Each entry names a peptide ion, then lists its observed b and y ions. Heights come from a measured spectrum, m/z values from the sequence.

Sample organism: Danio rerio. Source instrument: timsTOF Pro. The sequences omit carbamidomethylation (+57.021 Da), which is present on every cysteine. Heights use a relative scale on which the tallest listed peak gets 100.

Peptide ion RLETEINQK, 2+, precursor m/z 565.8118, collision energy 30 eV
275.17	33	y2
389.21	69	y3
399.24	6	b3
500.28	31	b4
502.30	14	y4
629.33	100	b5
631.34	8	y5
732.39	8	y6
742.41	49	b6
856.45	25	b7
861.43	26	y7
984.51	20	b8

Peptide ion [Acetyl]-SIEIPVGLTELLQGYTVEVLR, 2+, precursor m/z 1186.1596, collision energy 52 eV
243.13	10	b2
288.20	6	y2
372.18	100	b3
387.27	9	y3
485.26	29	b4
516.31	17	y4
582.31	11	b5
615.38	5	y5
681.38	3	b6
716.43	2	y6
738.40	2	b7
851.49	3	b8
879.49	3	y7
936.51	7	y8
952.53	4	b9
1064.57	7	y9
1081.58	1	b10
1177.66	3	y10
1194.66	6	b11
1290.74	2	y11

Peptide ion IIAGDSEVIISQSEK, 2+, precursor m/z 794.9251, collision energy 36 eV
227.18	23	b2
298.21	79	b3
355.23	57	b4
363.19	46	y3
470.26	71	b5
491.25	84	y4
557.29	85	b6
578.28	82	y5
686.34	84	b7
691.36	74	y6
785.40	36	b8
804.45	15	y7
903.51	61	y8
1032.56	100	y9
1234.62	41	y11
1291.64	15	y12
1362.67	89	y13

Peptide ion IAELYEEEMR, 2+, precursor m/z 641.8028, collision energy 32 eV
306.16	100	y2
314.17	86	b3
427.26	30	b4
435.20	7	y3
564.24	44	y4
590.32	12	b5
693.29	33	y5
719.36	6	b6
856.35	23	y6
969.43	21	y7
1098.48	23	y8
1169.51	48	y9

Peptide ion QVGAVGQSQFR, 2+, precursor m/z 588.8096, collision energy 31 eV
228.13	7	b2
285.16	8	b3
322.19	7	y2
356.19	12	b4
450.25	10	y3
455.26	5	b5
537.28	11	y4
640.34	2	b7
665.34	14	y5
722.36	100	y6
821.43	30	y7
892.46	11	y8
949.48	50	y9
1048.55	8	y10